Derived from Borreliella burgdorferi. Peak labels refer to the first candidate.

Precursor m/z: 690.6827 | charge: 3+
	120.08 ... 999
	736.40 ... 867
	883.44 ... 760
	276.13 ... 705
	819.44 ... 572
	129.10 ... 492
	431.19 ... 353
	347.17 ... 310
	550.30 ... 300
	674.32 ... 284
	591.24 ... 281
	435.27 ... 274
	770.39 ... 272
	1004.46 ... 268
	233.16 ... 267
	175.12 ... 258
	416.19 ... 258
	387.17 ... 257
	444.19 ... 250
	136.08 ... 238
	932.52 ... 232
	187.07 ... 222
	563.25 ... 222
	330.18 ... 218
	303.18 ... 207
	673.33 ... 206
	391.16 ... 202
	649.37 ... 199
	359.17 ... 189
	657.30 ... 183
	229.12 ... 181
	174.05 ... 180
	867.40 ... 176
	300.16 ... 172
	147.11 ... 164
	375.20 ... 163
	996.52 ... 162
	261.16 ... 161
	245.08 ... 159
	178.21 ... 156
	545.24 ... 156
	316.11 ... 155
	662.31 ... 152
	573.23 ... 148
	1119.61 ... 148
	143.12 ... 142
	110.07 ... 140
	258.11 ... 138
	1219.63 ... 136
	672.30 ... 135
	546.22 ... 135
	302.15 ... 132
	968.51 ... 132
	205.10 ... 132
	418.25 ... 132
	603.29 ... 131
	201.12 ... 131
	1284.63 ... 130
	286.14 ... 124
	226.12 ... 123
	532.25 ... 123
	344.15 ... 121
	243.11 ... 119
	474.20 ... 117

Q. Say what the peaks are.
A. 175.12 = y1 +R | 435.27 = y3 +FI | 550.30 = y4 +D | 649.37 = y5 +V | 736.40 = y6 +S | 883.44 = y7 +M[Oxidation] | 996.52 = y8 +L | 532.25 = b5 | 603.29 = b6 +A | 674.32 = b7 +A | 418.25 = y3-NH3 | 819.44 = y7-CH4SO | 932.52 = y8-CH4SO | 1219.63 = y11-CH4SO | 387.17 = b4-NH3 | 657.30 = b7-NH3 | 770.39 = b8-NH3 | 300.16 = int AID | 120.08 = immonium F

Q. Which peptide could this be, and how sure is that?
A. AAFNQAAIDATLM[Oxidation]SVDFIR (confidence 0.99)

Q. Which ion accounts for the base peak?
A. m/z: 120.08 | Ion: immonium F | Description: the immonium ion of phenylalanine